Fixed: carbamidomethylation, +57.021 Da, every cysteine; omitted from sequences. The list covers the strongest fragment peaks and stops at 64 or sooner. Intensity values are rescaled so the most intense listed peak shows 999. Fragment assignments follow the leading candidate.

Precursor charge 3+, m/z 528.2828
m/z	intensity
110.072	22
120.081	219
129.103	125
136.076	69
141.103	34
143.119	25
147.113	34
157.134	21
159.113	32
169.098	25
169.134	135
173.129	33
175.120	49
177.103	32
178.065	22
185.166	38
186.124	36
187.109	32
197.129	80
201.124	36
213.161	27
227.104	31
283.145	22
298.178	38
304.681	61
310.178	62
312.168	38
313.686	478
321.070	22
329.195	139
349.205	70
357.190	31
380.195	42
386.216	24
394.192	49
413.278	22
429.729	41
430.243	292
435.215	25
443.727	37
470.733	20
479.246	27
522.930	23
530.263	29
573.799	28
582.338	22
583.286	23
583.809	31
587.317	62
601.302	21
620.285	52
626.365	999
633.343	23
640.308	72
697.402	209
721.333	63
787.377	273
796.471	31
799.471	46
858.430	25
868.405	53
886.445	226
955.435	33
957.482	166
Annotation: y1 175.120 | y3 329.195 | y4 430.243 | y6 626.365 | y6 2+ 313.686 | y7 697.402 | y7 2+ 349.205 | y8 796.471 | b2 186.124 | b4 357.190 | b6 583.286 | b7 640.308 | b8 787.377 | b8 2+ 394.192 | b9 886.445 | b9 2+ 443.727 | b10 957.482 | b10 2+ 479.246 | y3-NH3 312.168 | y6-H2O 2+ 304.681 | b2-NH3 169.098 | b6-H2O 2+ 283.145 | b9-NH3 2+ 435.215 | b10-NH3 2+ 470.733 | internal-PV-CO 169.134 | internal-VT-CO 173.129 | internal-PV 197.129 | internal-VT 201.124 | internal-PE 227.104 | internal-PVT 298.178 | internal-PEGFV 530.263 | internal-PEGFVA 601.302 | immonium F 120.081
Plausible peptides:
- GKGNPEGFVAPVTPGR (near certain, 99%)
PTMs: none | Chemical formula: C70H111N21O21 | Mass error: +0.1 ppm | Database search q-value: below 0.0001 | Measured neutral mass: 1581.827 Da
Likely also present: VSFTADQMR, charge 2, m/z 527.75; its peaks: b2 187.109 | y5 620.285 | y6 721.333 | y7 868.405 | y8 955.435

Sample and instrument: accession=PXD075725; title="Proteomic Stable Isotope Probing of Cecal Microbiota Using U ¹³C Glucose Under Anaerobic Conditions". Sample conditions: organism: mouse cecal microbiota; treatment: 100% U-13C glucose labelling; medium: deoxygenated M9 medium with 0.3 g/L sodium thioglycolate; setting: anaerobic incubation. Digestion was done with trypsin. Mass spectrometer Orbitrap Fusion Lumos, fragmentation HCD.